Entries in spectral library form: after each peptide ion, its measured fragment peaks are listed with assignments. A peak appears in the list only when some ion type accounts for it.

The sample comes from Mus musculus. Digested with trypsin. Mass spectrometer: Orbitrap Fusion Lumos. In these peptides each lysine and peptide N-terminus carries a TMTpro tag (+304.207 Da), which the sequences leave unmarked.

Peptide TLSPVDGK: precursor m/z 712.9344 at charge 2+
(305.214,293) "cleaved tag"
(406.262,363) "b1"
(451.320,186) "y1"
(491.351,52) "a2"
(501.335,65) "b2-H2O"
(508.342,999) "y2"
(519.346,334) "b2"
(578.382,113) "a3"
(588.367,71) "b3-H2O"
(606.379,498) "b3"
(623.369,592) "y3"
(774.504,101) "a5"
(802.499,258) "b5"
(819.490,465) "y5"
(906.522,146) "y6"
(917.527,434) "b6"
(1019.602,67) "y7"
Conf.: 0.99

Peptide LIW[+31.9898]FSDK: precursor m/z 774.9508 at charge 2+
(120.081,129) "Imm-F"
(305.215,632) "cleaved tag"
(390.304,424) "a1"
(418.299,999) "b1"
(451.321,793) "y1"
(531.383,411) "b2"
(566.347,165) "y2"
(653.379,322) "y3"
(749.453,361) "b3"
(766.429,74) "precursor-NH3(2+)"
(800.448,245) "y4"
(868.528,110) "a4"
(896.521,183) "b4"
(983.553,132) "b5"
(1001.490,336) "y5-NH3"
(1018.516,200) "y5"
(1098.579,407) "b6"
(1131.600,280) "y6"
Conf.: 0.90